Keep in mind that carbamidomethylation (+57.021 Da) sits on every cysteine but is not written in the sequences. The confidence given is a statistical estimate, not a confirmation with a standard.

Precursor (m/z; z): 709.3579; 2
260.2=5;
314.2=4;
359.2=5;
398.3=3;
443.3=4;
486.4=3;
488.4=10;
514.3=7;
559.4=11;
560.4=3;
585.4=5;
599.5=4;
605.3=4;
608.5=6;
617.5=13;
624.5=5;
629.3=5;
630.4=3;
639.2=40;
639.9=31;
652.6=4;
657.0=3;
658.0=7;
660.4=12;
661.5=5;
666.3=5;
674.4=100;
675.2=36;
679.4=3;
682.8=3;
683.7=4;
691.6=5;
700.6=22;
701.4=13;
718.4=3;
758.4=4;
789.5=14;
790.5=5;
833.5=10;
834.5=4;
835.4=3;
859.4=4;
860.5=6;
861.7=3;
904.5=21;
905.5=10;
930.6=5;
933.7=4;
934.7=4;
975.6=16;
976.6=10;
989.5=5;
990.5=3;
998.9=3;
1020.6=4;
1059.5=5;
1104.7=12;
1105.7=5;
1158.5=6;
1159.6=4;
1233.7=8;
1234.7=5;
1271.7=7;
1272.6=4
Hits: {"IAEEADETAEVLK": "very strong"}
Modifications: none; Bond coverage: 11 of 12; Observed mass: 1416.701 Da; Stretches of unproven order: I1-A2
Labelled peaks:
260.2=5 (y2);
314.2=4 (b3);
359.2=5 (y3);
398.3=3 (?);
443.3=4 (b4);
486.4=3 (a5);
488.4=10 (y4);
514.3=7 (b5);
559.4=11 (y5);
560.4=3 (y5 iso1);
585.4=5 (?);
599.5=4 (?);
605.3=4 (?);
608.5=6 (?);
617.5=13 (y11++);
624.5=5 (?);
629.3=5 (b6);
630.4=3 (?);
639.2=40 (?);
639.9=31 (?);
652.6=4 (?);
657.0=3 (?);
658.0=7 (?);
660.4=12 (y6);
661.5=5 (y6 iso1);
666.3=5 (?);
674.4=100 (?);
675.2=36 (?);
679.4=3 (?);
682.8=3 (?);
683.7=4 (?);
691.6=5 (?);
700.6=22 (precursor-H2O++);
701.4=13 (?);
718.4=3 (?);
758.4=4 (b7);
789.5=14 (y7);
790.5=5 (y7 iso1);
833.5=10 (?);
834.5=4 (?);
835.4=3 (?);
859.4=4 (b8);
860.5=6 (?);
861.7=3 (?);
904.5=21 (y8);
905.5=10 (y8 iso1);
930.6=5 (b9);
933.7=4 (?);
934.7=4 (?);
975.6=16 (y9);
976.6=10 (y9 iso1);
989.5=5 (?);
990.5=3 (?);
998.9=3 (?);
1020.6=4 (?);
1059.5=5 (b10);
1104.7=12 (y10);
1105.7=5 (y10 iso1);
1158.5=6 (b11);
1159.6=4 (b11 iso1);
1233.7=8 (y11);
1234.7=5 (y11 iso1);
1271.7=7 (b12);
1272.6=4 (b12 iso1)

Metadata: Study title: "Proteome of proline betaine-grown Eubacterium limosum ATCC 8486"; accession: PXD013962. Species of origin: Eubacterium limosum. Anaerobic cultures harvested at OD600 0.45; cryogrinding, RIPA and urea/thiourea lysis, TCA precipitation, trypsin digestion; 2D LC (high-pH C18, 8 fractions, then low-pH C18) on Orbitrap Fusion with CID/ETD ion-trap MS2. Experimental condition: strain: ATCC 8486; material: cells; medium: defined medium with 50 mM proline betaine; treatment: growth substrate proline betaine. Proteins were digested with trypsin. Acquisition instrument: Orbitrap Fusion. Fragment m/z values are accurate only to about 0.5.